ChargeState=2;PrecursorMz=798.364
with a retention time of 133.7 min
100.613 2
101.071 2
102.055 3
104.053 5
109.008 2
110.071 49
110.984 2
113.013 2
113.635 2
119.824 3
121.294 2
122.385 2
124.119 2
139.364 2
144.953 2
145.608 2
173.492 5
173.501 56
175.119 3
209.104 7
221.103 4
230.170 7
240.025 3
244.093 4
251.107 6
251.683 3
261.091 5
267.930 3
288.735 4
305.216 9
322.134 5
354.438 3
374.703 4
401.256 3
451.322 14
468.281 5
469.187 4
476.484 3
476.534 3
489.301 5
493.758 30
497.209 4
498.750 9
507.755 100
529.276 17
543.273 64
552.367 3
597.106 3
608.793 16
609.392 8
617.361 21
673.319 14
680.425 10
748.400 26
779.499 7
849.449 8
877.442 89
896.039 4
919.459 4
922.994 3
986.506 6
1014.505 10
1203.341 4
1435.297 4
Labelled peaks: y(2) +TM at 251.107 | b(2) +(+304.21)-PS at 489.301 | b(3) +Q at 617.361 | b(4) +M at 748.400 | b(5) +E at 877.442 | b(6) +H at 1014.505 | b(6) 2+ at 507.755 | b(7) 2+ +A at 543.273 | b(8) 2+ +M at 608.793 | b(9) 2+ +E at 673.319 | b(6)-H2O 2+ at 498.750 | a(5) at 849.449 | a(6) at 986.506 | int. HA at 209.104 | int. ME at 261.091 | int. MEHA at 469.187 | Q immonium at 101.071 | E immonium at 102.055 | M immonium at 104.053 | H immonium at 110.071 | whole tag at 305.216
Top candidate: (+304.21)-PSQMEHAMETM (confidence 99%)
Mods: a TMTpro tag on the N-terminus
Elemental formula: C59[13C]7H107N15[15N]2O22S3
Theoretical neutral mass: 1594.7114 Da
Explained intensity: 64%
Cleavages seen: 8 of 10
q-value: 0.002
Source protein: Protein S100-A10 (S100a10, P08207)
Observed mass: 1594.713 Da
Order not shown by the fragments: P1-S2, T10-M11

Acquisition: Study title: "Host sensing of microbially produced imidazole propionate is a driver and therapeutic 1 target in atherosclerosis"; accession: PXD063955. The origin of the sample is Mus musculus. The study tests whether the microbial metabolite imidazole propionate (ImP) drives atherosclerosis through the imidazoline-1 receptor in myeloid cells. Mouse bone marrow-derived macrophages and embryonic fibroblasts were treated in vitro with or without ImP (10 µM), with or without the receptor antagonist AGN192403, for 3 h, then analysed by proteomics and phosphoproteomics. Proteins were cut into peptides with trypsin. Note that the data were acquired on Orbitrap Fusion with HCD fragmentation.